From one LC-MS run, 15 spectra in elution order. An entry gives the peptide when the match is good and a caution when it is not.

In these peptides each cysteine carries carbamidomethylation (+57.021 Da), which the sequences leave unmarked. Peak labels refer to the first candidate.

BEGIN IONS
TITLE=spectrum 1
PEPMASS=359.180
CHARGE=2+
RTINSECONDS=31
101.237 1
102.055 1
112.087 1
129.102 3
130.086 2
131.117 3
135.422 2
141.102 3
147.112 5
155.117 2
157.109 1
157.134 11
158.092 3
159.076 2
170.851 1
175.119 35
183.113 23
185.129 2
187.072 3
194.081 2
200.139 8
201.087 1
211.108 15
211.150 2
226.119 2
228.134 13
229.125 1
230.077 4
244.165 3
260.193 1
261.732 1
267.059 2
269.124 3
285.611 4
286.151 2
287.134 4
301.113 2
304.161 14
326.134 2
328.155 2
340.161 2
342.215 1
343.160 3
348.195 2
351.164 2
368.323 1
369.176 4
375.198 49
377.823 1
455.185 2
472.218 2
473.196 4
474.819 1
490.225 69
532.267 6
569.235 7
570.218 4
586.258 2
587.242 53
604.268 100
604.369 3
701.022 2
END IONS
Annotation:
| m/z | ion |
|---|---|
| 102.055 | imm. E |
| 112.087 | imm. R-NH3 |
| 157.109 | y1-H2O |
| 158.092 | y1-NH3 |
| 159.076 | internal DA-CO |
| 175.119 | y1 |
| 187.072 | internal DA |
| 200.139 | a3 |
| 201.087 | internal AE |
| 228.134 | b3 |
| 230.077 | internal GGD |
| 286.151 | y2-H2O |
| 287.134 | y2-NH3 |
| 301.113 | internal GGDA |
| 304.161 | y2 |
| 343.160 | b4 |
| 375.198 | y3 |
| 472.218 | y4-H2O |
| 473.196 | y4-NH3 |
| 490.225 | y4 |
| 586.258 | y6-H2O |
| 587.242 | y6-NH3 |
| 604.268 | y6 |
Proposed sequence: LGGDAER [about even] or LGDGAER [less likely]
These differ by one swap of neighbours.

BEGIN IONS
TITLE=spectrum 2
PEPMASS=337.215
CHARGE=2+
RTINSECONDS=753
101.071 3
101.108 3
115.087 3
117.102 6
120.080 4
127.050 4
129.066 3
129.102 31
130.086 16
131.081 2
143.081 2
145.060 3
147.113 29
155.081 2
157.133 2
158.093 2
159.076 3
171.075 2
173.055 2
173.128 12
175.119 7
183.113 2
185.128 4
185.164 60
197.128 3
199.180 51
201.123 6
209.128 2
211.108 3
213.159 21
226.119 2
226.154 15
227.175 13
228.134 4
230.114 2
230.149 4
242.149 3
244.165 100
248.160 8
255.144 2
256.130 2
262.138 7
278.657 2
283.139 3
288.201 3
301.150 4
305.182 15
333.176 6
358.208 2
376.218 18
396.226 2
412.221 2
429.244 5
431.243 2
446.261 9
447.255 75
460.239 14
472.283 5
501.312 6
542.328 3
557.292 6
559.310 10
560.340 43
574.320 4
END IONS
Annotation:
| m/z | ion |
|---|---|
| 101.071 | internal AG-CO |
| 101.108 | imm. K |
| 115.087 | internal AA-CO |
| 129.066 | internal AG |
| 129.102 | y1-H2O |
| 130.086 | y1-NH3 |
| 131.081 | internal GT-CO |
| 143.081 | internal AA |
| 147.113 | y1 |
| 157.133 | internal LA-CO |
| 159.076 | internal GT |
| 185.128 | internal LA |
| 199.180 | a2 |
| 227.175 | b2 |
| 230.114 | internal AGT |
| 230.149 | y2-H2O |
| 248.160 | y2 |
| 301.150 | internal AAGT |
| 305.182 | y3 |
| 358.208 | y4-H2O |
| 376.218 | y4 |
| 429.244 | y5-H2O |
| 447.255 | y5 |
| 542.328 | y6-H2O |
| 560.340 | y6 |
Proposed sequence: ILAAGTK [almost certain]
Theoretical neutral mass: 672.4170 Da
Matched intensity: 49%
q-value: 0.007
Order not shown by the fragments: none

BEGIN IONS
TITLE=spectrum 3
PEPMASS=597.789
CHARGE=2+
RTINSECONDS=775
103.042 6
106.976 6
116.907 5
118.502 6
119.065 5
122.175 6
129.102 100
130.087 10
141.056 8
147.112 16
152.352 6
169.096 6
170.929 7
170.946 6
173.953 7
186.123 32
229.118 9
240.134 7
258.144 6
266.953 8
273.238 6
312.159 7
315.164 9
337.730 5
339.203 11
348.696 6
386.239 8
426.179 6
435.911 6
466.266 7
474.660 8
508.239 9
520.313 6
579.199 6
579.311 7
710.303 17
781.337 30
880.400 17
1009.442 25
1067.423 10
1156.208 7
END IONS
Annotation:
| m/z | ion |
|---|---|
| 129.102 | y1-H2O |
| 130.087 | y1-NH3 |
| 147.112 | y1 |
| 169.096 | b2-NH3 |
| 186.123 | b2 |
| 258.144 | y2-H2O |
| 315.164 | b3 |
| 508.239 | y4 |
| 710.303 | y6 |
| 781.337 | y7 |
| 880.400 | y8 |
| 1009.442 | y9 |
Proposed sequence: GKEVASDMTEK [almost certain]
Theoretical neutral mass: 1193.5598 Da
Matched intensity: 58%
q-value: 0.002
Order not shown by the fragments: G1-K2, S6-D7, M8-E10

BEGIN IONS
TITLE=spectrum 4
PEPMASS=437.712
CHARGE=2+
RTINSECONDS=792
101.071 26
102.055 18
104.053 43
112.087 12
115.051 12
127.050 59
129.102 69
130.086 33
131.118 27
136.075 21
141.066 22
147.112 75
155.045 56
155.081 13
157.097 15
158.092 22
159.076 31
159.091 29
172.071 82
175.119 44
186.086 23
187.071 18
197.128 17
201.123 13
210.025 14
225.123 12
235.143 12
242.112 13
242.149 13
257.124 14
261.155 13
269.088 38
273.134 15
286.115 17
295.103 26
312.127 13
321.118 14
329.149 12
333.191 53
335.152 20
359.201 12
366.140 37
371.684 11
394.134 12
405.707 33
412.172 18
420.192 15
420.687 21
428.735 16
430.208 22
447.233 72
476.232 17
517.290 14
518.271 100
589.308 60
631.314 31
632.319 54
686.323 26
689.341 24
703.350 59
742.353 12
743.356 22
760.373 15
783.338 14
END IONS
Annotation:
| m/z | ion |
|---|---|
| 129.102 | y1-H2O |
| 130.086 | y1-NH3 |
| 147.112 | y1 |
| 155.045 | b2-NH3 |
| 158.092 | internal NA-CO |
| 159.091 | imm. W |
| 172.071 | b2 |
| 186.086 | internal NA |
| 257.124 | internal NAA |
| 269.088 | b3-NH3 |
| 286.115 | b3 |
| 333.191 | y2 |
| 430.208 | y3-NH3 |
| 447.233 | y3 |
| 518.271 | y4 |
| 589.308 | y5 |
| 686.323 | y6-NH3 |
| 703.350 | y6 |
Proposed sequence: GNNAANWK [highly likely]
Theoretical neutral mass: 873.4093 Da
Matched intensity: 47%
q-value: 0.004
Order not shown by the fragments: G1-N2

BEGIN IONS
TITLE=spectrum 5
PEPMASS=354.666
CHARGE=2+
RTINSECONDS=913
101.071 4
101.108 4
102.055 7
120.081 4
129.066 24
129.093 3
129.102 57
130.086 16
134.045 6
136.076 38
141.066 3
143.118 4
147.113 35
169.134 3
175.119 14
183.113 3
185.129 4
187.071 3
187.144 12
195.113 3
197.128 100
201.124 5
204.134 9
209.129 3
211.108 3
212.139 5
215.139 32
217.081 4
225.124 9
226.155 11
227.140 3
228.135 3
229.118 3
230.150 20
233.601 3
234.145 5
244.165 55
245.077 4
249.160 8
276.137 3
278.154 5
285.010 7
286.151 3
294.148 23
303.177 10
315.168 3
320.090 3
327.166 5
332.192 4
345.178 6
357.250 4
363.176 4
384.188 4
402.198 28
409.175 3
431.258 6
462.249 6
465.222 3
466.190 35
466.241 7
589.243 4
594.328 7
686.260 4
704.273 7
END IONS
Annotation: nothing assigned
Proposed sequence: not identified

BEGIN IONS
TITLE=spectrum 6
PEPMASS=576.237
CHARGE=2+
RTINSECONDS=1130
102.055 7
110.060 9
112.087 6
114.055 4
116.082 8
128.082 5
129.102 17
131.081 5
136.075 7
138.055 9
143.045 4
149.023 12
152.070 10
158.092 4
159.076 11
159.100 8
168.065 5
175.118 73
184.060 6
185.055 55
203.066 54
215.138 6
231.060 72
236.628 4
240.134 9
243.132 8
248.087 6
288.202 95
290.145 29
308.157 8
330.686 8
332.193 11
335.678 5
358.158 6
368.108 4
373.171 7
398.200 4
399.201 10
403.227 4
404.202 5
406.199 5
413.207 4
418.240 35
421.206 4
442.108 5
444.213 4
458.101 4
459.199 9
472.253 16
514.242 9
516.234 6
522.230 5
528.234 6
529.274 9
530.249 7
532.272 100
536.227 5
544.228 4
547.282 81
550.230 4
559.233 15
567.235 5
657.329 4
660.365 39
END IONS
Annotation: nothing assigned
Proposed sequence: unknown

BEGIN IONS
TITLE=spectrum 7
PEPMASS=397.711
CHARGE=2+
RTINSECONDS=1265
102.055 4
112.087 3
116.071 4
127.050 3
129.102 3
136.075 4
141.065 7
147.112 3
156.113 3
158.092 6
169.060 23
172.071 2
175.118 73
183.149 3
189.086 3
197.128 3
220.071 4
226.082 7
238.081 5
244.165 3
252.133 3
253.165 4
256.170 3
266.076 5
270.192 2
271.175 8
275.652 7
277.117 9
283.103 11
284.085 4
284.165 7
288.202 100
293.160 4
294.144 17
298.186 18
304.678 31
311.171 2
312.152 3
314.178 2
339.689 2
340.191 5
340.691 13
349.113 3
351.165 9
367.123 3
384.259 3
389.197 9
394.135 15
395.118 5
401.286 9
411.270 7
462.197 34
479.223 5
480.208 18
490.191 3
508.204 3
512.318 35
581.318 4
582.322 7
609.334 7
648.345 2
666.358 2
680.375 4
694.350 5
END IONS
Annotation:
| m/z | ion |
|---|---|
| 112.087 | imm. R-NH3 |
| 158.092 | a2 |
| 169.060 | b2-NH3 |
| 175.118 | y1 |
| 270.192 | y2-H2O |
| 271.175 | y2-NH3 |
| 288.202 | y2 |
| 389.197 | parent-NH3^2 |
| 490.191 | b5-NH3 |
| 609.334 | y5 |
| 648.345 | y6-H2O |
| 666.358 | y6 |
Proposed sequence: QGSSFLR [more likely than not]

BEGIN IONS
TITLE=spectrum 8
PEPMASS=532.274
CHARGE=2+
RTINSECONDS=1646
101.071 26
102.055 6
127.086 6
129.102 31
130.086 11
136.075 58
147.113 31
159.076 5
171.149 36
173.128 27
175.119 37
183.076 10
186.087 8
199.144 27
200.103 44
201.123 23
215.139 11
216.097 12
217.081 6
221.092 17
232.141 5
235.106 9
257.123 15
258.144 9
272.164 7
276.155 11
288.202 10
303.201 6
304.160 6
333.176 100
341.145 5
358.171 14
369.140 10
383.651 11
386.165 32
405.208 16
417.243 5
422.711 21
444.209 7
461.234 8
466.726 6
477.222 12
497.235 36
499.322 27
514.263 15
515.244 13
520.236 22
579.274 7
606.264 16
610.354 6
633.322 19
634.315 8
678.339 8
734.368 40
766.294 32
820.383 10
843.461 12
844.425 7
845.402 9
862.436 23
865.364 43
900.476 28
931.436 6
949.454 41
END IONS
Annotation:
| m/z | ion |
|---|---|
| 101.071 | imm. Q |
| 102.055 | imm. E |
| 129.102 | y1-H2O |
| 130.086 | y1-NH3 |
| 136.075 | imm. Y |
| 147.113 | y1 |
| 221.092 | b2 |
| 303.201 | y3 |
| 499.322 | y5 |
| 610.354 | y6-NH3 |
| 843.461 | y8 |
| 900.476 | y9 |
Proposed sequence: YGSEQPVGVK [highly likely]
Theoretical neutral mass: 1062.5346 Da
Matched intensity: 22%
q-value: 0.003
Order not shown by the fragments: S3-Q5, P6-V7, G8-V9
Looks chimeric with: ISQTLDTER [z=2] - y1 175.119, b2 201.123, y2 304.160, y3 405.208, y4 520.236, y5 633.322, y6 734.368, y8 949.454

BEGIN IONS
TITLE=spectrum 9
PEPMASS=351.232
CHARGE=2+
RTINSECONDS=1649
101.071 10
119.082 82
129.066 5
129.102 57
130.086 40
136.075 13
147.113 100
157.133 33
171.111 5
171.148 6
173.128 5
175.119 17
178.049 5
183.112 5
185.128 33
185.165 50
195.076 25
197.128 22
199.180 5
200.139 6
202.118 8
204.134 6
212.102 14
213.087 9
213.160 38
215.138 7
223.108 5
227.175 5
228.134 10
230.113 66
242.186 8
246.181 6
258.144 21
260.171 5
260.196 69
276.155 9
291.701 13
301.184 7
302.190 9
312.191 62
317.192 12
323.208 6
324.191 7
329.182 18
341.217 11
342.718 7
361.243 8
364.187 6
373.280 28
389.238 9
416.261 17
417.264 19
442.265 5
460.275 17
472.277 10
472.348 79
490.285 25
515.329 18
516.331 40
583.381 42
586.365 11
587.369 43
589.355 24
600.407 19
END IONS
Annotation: nothing assigned
Proposed sequence: none found

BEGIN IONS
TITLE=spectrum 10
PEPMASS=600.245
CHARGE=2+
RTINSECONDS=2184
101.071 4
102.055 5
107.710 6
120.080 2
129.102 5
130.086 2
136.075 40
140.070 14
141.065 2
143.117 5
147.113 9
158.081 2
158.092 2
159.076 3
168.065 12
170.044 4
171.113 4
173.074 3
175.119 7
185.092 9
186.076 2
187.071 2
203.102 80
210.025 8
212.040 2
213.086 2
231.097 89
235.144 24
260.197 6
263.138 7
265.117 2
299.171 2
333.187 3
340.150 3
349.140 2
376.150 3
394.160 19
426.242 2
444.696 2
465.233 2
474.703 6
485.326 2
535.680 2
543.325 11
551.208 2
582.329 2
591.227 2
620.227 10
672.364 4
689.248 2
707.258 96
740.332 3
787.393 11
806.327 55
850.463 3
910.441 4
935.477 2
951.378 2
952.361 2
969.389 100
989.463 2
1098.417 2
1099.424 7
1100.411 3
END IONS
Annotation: nothing assigned
Proposed sequence: none found

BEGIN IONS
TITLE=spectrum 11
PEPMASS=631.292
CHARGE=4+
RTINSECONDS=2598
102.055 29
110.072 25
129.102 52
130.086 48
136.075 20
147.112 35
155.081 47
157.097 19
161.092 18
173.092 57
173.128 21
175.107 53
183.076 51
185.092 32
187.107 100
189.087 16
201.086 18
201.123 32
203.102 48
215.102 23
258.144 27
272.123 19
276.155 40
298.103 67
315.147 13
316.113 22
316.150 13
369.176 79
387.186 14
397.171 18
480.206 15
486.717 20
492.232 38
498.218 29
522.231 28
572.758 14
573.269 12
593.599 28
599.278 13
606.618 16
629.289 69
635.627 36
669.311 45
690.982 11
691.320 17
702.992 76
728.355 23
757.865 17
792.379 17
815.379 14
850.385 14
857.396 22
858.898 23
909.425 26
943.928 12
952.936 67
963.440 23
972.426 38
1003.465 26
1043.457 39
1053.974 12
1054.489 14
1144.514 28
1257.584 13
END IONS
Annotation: nothing assigned
Proposed sequence: unidentified
Seems to contain ions of: EADVTTSTSDKELTADEVHSEEK [z=4] - y1 147.112, b2 201.086, y2 276.155, b3 316.113, y4 492.232, y5 629.289, y6 728.355, y7 857.396, y8 972.426, y9 1043.457, y10 1144.514

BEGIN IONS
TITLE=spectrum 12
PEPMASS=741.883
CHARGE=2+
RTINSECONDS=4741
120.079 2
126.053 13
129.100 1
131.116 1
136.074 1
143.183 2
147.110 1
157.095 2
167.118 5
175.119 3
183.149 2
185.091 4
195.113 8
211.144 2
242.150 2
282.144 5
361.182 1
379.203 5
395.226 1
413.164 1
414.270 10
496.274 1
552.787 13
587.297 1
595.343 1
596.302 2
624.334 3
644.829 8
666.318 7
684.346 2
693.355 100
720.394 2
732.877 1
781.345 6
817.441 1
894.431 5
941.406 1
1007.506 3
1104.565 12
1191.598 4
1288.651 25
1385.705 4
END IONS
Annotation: nothing assigned
Proposed sequence: unassigned

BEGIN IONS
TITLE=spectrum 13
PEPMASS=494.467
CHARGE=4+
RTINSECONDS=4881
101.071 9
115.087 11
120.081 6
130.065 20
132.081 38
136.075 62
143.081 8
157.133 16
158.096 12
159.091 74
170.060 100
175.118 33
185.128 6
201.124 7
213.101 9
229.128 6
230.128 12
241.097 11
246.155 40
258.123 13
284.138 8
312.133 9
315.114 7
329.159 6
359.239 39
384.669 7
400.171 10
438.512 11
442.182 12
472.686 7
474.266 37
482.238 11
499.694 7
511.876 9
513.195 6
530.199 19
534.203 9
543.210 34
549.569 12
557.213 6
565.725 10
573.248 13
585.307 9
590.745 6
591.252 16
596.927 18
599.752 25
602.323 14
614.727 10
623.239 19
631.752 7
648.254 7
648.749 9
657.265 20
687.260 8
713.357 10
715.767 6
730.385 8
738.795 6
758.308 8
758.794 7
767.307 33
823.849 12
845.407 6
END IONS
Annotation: nothing assigned
Proposed sequence: none found

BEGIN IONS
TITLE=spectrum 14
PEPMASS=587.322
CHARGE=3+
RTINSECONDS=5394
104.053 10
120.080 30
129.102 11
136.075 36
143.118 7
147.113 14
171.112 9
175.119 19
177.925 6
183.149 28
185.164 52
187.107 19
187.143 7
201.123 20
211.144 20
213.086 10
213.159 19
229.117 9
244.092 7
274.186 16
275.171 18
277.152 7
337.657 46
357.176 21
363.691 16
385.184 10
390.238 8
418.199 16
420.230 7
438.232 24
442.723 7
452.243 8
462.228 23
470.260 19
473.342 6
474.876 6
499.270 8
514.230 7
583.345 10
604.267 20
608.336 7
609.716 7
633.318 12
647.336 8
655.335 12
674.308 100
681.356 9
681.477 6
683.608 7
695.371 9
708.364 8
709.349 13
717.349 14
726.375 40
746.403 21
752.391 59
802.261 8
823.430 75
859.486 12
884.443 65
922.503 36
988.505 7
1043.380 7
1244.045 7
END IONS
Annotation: nothing assigned
Proposed sequence: not identified
Seems to contain ions of: VIEAGANALVAGSAVYGAK [z=3] - y1 147.113, b2 213.159, y3 275.171, y4 438.232, b5 470.260, y6 608.336, y7 695.371, b8 726.375, y8 752.391, y9 823.430, y10 922.503

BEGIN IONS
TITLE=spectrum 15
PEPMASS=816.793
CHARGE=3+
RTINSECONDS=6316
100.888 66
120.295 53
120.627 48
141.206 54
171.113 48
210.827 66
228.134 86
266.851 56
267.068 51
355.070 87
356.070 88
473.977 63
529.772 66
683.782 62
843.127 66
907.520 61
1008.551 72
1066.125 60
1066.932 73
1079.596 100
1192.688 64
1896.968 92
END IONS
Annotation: nothing assigned
Proposed sequence: unassigned

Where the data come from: The sample analysed here came from Marchantia polymorpha. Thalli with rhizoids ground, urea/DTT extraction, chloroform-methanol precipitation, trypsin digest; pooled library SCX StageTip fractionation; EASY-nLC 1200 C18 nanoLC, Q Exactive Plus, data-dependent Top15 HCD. Recorded for this sample: run type: fraction series; material: thallus with rhizoids; pooled conditions: Tak-1, Tak-2, Mpfer-1, Mpmri-1; extract: strong cation exchange fractionation; fraction: SCX fraction 5. Proteins were proteolysed with trypsin. Instrument and fragmentation method: Q Exactive Plus, HCD.